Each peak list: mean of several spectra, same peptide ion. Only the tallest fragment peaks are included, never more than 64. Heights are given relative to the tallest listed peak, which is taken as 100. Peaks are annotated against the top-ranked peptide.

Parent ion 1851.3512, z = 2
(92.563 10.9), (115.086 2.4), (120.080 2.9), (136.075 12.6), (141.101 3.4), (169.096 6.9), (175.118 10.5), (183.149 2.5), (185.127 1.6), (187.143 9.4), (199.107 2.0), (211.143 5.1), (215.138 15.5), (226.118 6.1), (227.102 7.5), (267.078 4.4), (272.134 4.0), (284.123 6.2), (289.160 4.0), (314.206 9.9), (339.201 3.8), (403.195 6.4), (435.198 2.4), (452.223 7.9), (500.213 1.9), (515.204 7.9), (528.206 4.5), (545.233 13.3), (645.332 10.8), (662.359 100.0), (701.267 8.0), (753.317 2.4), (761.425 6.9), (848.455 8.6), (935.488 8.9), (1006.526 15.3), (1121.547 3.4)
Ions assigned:
  175.118 y1
  289.160 y2
  452.223 y3
  662.359 y5
  761.425 y6
  848.455 y7
  935.488 y8
  1006.526 y9
  1121.547 y10
  215.138 b2
  314.206 b3
  272.134 y2-17
  435.198 y3-17
  645.332 y5-17
  187.143 a2
  183.149 internal PL-28
  199.107 internal PE-28
  211.143 internal PL
  226.118 internal PQ
  227.102 internal PE
  267.078 internal YC
  284.123 internal PEG
  339.201 internal PQL
  120.080 imm(F)
  136.075 imm(Y)
Proposed peptide: TLVYCSEGSPEGFN[+0.9840]PQLFTSGTTYDASSVPLYNR (probable)
Mods: deamidation on N14
Chemical formula: C164H241N39O57S
Matched intensity: 80%
Bonds covered: 11 of 33
Protein match: Dipeptide-binding protein (dppA, P23847)
Taxon: Escherichia coli
Order not fixed by the main ion series: T1-L2, Y4-Y24, P30-L31

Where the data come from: The biological material was derived from Escherichia coli. Frag. method: HCD.